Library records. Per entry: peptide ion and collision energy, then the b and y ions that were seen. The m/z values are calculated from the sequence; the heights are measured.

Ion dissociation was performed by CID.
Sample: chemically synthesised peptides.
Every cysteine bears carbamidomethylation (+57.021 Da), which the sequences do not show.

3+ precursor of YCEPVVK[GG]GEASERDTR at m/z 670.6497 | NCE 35
276.17 <16> = y2
324.10 <10> = b2
417.71 <1> = y7(2+)
453.14 <7> = b3
510.74 <3> = y9(2+)
524.25 <2> = b8(2+)
631.81 <7> = y10(2+)
649.27 <4> = b5
681.34 <3> = y11(2+)
730.88 <3> = y12(2+)
748.33 <2> = b6
779.40 <100> = y13(2+)
834.41 <6> = y7
843.92 <80> = y14(2+)
867.89 <45> = b14(2+)
923.94 <10> = y15(2+)
990.47 <2> = b7

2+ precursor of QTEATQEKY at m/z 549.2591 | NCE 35
182.08 <38> = y1
230.11 <12> = b2
310.18 <50> = y2
439.22 <50> = y3
458.72 <38> = b8(2+)
531.24 <50> = b5
567.28 <75> = y4
668.33 <100> = y5
739.36 <50> = y6
788.34 <25> = b7
868.40 <38> = y7

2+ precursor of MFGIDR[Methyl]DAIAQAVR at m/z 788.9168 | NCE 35
274.19 <1> = y2
279.12 <3> = b2
336.14 <7> = b3
345.22 <4> = y3
449.22 <2> = b4
460.72 <1> = b8(2+)
473.28 <7> = y4
507.30 <100> = y9(2+)
517.26 <1> = b9(2+)
544.32 <17> = y5
552.78 <1> = b10(2+)
564.25 <8> = b5
616.81 <4> = b11(2+)
621.35 <1> = y11(2+)
649.86 <11> = y12(2+)
652.33 <6> = b12(2+)
657.40 <15> = y6
701.86 <3> = b13(2+)
723.40 <6> = y13(2+)
728.44 <65> = y7
734.37 <6> = b6
843.47 <29> = y8
849.39 <47> = b7
920.43 <6> = b8
1013.59 <1> = y9
1033.51 <11> = b9
1104.55 <11> = b10
1128.61 <1> = y10
1232.61 <10> = b11
1303.65 <9> = b12
1402.71 <23> = b13

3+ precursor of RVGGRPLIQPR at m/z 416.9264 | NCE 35
175.12 <7> = y1
256.18 <6> = b2
257.16 <3> = y4(2+)
263.66 <100> = b5(2+)
272.17 <10> = y2
312.19 <1> = b6(2+)
313.20 <3> = b3
362.23 <12> = y6(2+)
368.73 <9> = b7(2+)
370.22 <21> = b4
400.23 <24> = y3
425.27 <9> = b8(2+)
468.79 <3> = y8(2+)
489.30 <48> = b9(2+)
497.30 <51> = y9(2+)
513.31 <36> = y4
526.32 <3> = b5
537.83 <19> = b10(2+)
546.84 <55> = y10(2+)
626.40 <7> = y5
723.45 <70> = y6

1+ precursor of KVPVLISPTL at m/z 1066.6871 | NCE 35
330.20 <5> = y3
417.23 <9> = y4
424.29 <5> = b4
530.32 <2> = y5
537.38 <10> = b5
643.40 <5> = y6
650.46 <54> = b6
737.49 <100> = b7
834.54 <7> = b8
839.52 <83> = y8
935.59 <43> = b9
938.59 <11> = y9

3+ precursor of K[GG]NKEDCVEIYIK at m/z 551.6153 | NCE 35
179.10 <1> = b2(2+)
243.15 <5> = b3(2+)
260.20 <9> = y2
307.67 <2> = b4(2+)
333.20 <1> = y5(2+)
357.19 <8> = b2
365.18 <18> = b5(2+)
382.73 <9> = y6(2+)
423.26 <23> = y3
445.20 <39> = b6(2+)
462.75 <13> = y7(2+)
485.28 <15> = b3
494.73 <50> = b7(2+)
520.26 <10> = y8(2+)
536.34 <44> = y4
559.25 <5> = b8(2+)
584.78 <4> = y9(2+)
614.33 <10> = b4
615.79 <16> = b9(2+)
648.83 <14> = y10(2+)
665.39 <100> = y5
697.32 <23> = b10(2+)
705.85 <12> = y11(2+)
729.35 <12> = b5
753.87 <11> = b11(2+)
764.46 <41> = y6
889.38 <9> = b6
924.49 <10> = y7
988.45 <4> = b7
1039.51 <3> = y8

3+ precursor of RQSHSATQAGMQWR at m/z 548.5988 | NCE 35
175.12 <5> = y1
245.13 <5> = y3(2+)
255.13 <10> = b4(2+)
298.65 <12> = b5(2+)
334.17 <18> = b6(2+)
339.16 <5> = y5(2+)
361.20 <18> = y2
372.20 <15> = b3
374.68 <8> = y6(2+)
384.69 <32> = b7(2+)
438.71 <8> = y7(2+)
448.72 <80> = b8(2+)
484.24 <90> = b9(2+)
489.26 <27> = y3
509.26 <30> = b4
512.75 <45> = b10(2+)
524.75 <20> = y9(2+)
568.27 <2> = y10(2+)
578.27 <8> = b11(2+)
596.29 <5> = b5
620.30 <20> = y4
636.80 <5> = y11(2+)
642.30 <18> = b12(2+)
667.33 <18> = b6
677.32 <100> = y5
680.31 <8> = y12(2+)
735.34 <15> = b13(2+)
744.34 <5> = y13(2+)
748.36 <60> = y6
768.37 <10> = b7
876.41 <15> = y7
896.43 <2> = b8
967.47 <20> = b9
977.46 <10> = y8
1048.50 <2> = y9

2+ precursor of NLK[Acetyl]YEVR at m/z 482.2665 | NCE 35
175.12 <6> = y1
228.13 <19> = b2
274.19 <15> = y2
368.70 <12> = y5(2+)
398.24 <52> = b3
403.23 <13> = y3
425.25 <18> = y6(2+)
561.30 <7> = b4
566.29 <88> = y4
690.35 <10> = b5
736.40 <100> = y5
789.41 <6> = b6

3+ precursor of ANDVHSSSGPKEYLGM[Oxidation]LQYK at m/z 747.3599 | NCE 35
276.16 <3> = y4(2+)
301.11 <13> = b3
310.18 <7> = y2
356.16 <4> = b7(2+)
399.67 <1> = b8(2+)
400.18 <6> = b4
428.18 <3> = b9(2+)
438.23 <4> = y3
516.27 <3> = y8(2+)
537.24 <19> = b5
540.76 <6> = b11(2+)
551.32 <10> = y4
605.28 <13> = b12(2+)
624.27 <9> = b6
644.83 <6> = y10(2+)
686.81 <22> = b13(2+)
693.36 <24> = y11(2+)
698.35 <15> = y5
711.31 <19> = b7
721.87 <16> = y12(2+)
755.38 <18> = y6
765.39 <7> = y13(2+)
771.86 <9> = b15(2+)
798.34 <6> = b8
808.90 <18> = y14(2+)
845.38 <12> = b16(2+)
852.42 <64> = y15(2+)
855.36 <12> = b9
868.46 <19> = y7
901.92 <6> = b17(2+)
920.95 <100> = y16(2+)
952.41 <7> = b10
965.95 <25> = b18(2+)
970.48 <25> = y17(2+)
1028.00 <34> = y18(2+)
1031.52 <16> = y8
1047.48 <12> = b19(2+)
1080.51 <4> = b11
1085.02 <1> = y19(2+)
1160.57 <9> = y9
1209.55 <3> = b12

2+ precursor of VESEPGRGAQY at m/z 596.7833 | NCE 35
182.08 <2> = y1
229.12 <26> = b2
297.65 <5> = y5(2+)
310.14 <7> = y2
316.15 <8> = b3
374.69 <28> = y7(2+)
381.18 <2> = y3
438.20 <5> = y4
439.21 <2> = y8(2+)
442.22 <2> = b9(2+)
445.19 <31> = b4
482.73 <24> = y9(2+)
506.25 <95> = b10(2+)
547.25 <5> = y10(2+)
651.32 <3> = y6
748.37 <100> = y7
755.37 <7> = b7
812.39 <1> = b8
877.42 <8> = y8
883.43 <16> = b9
964.45 <43> = y9
1011.49 <6> = b10

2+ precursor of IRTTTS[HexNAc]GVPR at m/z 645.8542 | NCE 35
270.19 <20> = b2
272.17 <25> = y2
371.24 <10> = y3
410.21 <2> = y6(2+)
428.26 <15> = y4
460.74 <2> = y7(2+)
472.29 <2> = b4
558.80 <3> = b9(2+)
573.34 <5> = b5
589.31 <15> = y9(2+)
718.37 <4> = y5
819.42 <13> = y6
863.45 <3> = b6
920.47 <29> = y7
1019.54 <51> = b8
1021.52 <100> = y8
1116.59 <20> = b9

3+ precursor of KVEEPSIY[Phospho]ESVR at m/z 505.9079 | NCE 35
175.12 <8> = y1
228.17 <2> = b2
245.63 <3> = y4(2+)
274.19 <8> = y2
292.16 <5> = b5(2+)
335.67 <7> = b6(2+)
357.21 <14> = b3
361.22 <35> = y3
367.15 <25> = y5(2+)
392.22 <9> = b7(2+)
423.69 <99> = y6(2+)
467.21 <4> = y7(2+)
486.26 <35> = b4
490.26 <50> = y4
513.73 <11> = b8(2+)
515.73 <18> = y8(2+)
578.25 <7> = b9(2+)
580.26 <16> = y9(2+)
583.31 <4> = b5
621.77 <6> = b10(2+)
644.78 <3> = y10(2+)
670.34 <54> = b6
671.30 <21> = b11(2+)
694.31 <3> = y11(2+)
733.29 <100> = y5
783.42 <25> = b7
846.38 <9> = y6
933.41 <1> = y7
1026.45 <3> = b8

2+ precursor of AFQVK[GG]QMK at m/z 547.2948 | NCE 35
219.11 <23> = b2
278.15 <13> = y2
324.68 <3> = y4(2+)
347.17 <62> = b3
374.21 <47> = y5(2+)
406.21 <31> = y3
408.72 <2> = b6(2+)
438.24 <53> = y6(2+)
446.24 <30> = b4
474.24 <2> = b7(2+)
511.78 <26> = y7(2+)
648.35 <100> = y4
688.38 <28> = b5
747.42 <93> = y5
816.44 <14> = b6
875.48 <52> = y6
947.48 <38> = b7